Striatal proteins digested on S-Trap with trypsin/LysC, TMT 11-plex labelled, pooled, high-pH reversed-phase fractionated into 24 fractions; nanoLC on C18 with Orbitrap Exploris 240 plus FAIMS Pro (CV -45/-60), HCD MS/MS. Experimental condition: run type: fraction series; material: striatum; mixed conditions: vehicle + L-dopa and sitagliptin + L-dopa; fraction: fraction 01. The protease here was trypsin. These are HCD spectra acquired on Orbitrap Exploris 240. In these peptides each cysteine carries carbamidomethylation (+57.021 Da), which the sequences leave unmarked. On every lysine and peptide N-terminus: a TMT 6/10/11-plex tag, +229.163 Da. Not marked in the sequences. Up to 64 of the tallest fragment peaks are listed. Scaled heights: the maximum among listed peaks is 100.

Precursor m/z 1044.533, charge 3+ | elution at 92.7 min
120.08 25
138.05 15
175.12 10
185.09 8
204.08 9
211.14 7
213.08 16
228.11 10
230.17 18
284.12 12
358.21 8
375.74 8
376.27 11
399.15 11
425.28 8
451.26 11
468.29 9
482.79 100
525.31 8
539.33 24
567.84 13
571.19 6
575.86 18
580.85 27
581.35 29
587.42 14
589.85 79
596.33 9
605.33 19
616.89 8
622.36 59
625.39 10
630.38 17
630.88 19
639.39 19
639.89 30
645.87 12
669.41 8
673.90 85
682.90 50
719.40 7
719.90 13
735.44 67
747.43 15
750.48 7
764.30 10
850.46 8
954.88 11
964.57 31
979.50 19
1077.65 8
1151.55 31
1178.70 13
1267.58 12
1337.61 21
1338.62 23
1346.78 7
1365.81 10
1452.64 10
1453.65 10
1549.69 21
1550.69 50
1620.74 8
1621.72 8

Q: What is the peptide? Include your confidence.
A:
#1 KYVDLTVSFAPDADGDEDLPGPPVR (very strong)

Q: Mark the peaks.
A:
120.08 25 imm(F)
138.05 15 ?
175.12 10 y(1)
185.09 8 PD-CO internal
204.08 9 ?
211.14 7 LP internal
213.08 16 PD internal
228.11 10 ?
230.17 18 tag ion
284.12 12 APD internal
358.21 8 ?
375.74 8 b(2)++
376.27 11 ?
399.15 11 PDAD internal
425.28 8 b(3)++
451.26 11 y(4)-NH3
468.29 9 y(4)
482.79 100 b(4)++
525.31 8 y(5)
539.33 24 b(5)++
567.84 13 ?
571.19 6 PDADGD internal
575.86 18 ?
580.85 27 b(6)-H2O++
581.35 29 b(6)-H2O++ iso1
587.42 14 b(1)
589.85 79 b(6)++
596.33 9 ?
605.33 19 y(6)-NH3
616.89 8 ?
622.36 59 y(6)
625.39 10 ?
630.38 17 b(7)-H2O++
630.88 19 b(7)-H2O++ iso1
639.39 19 b(7)++
639.89 30 ?
645.87 12 ?
669.41 8 ?
673.90 85 b(8)-H2O++
682.90 50 b(8)++
719.40 7 ?
719.90 13 ?
735.44 67 y(7)
747.43 15 b(9)-H2O++
750.48 7 b(2)
764.30 10 ?
850.46 8 y(8)
954.88 11 ?
964.57 31 b(4)
979.50 19 y(9)
1077.65 8 b(5)
1151.55 31 y(11)
1178.70 13 b(6)
1267.58 12 ?
1337.61 21 y(13)
1338.62 23 y(13) iso1
1346.78 7 b(8)-H2O
1365.81 10 ?
1452.64 10 y(14)
1453.65 10 y(14) iso1
1549.69 21 y(15)
1550.69 50 ?
1620.74 8 ?
1621.72 8 ?